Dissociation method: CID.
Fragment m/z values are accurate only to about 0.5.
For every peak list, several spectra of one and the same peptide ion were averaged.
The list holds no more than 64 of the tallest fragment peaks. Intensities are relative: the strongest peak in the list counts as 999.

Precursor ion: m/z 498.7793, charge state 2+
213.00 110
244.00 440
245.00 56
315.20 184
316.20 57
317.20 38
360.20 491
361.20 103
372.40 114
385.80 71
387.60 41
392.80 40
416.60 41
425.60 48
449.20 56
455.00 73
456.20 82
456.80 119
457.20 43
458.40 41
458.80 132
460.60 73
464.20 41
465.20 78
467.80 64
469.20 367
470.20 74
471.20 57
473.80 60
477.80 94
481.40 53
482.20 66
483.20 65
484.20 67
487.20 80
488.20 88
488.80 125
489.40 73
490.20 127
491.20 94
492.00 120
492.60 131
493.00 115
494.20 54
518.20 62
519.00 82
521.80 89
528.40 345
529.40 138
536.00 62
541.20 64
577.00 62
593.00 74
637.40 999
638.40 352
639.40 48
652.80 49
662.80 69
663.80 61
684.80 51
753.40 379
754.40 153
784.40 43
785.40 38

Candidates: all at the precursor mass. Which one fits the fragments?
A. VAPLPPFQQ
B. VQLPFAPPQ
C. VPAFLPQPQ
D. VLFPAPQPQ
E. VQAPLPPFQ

D
b and y ions matched in the spectrum: 1 for A, 2 for B, 5 for C, 10 for D and 1 for E.

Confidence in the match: secure, 99%
What each peak is: 244.00 y2 | 372.40 y3 | 469.20 y4 | 637.40 y6 | 784.40 y7 | 213.00 b2 | 360.20 b3 | 528.40 b5 | 753.40 b7 | 361.20 b3 M+1 | 470.20 y4 M+1 | 529.40 b5 M+1 | 638.40 y6 M+1 | 754.40 b7 M+1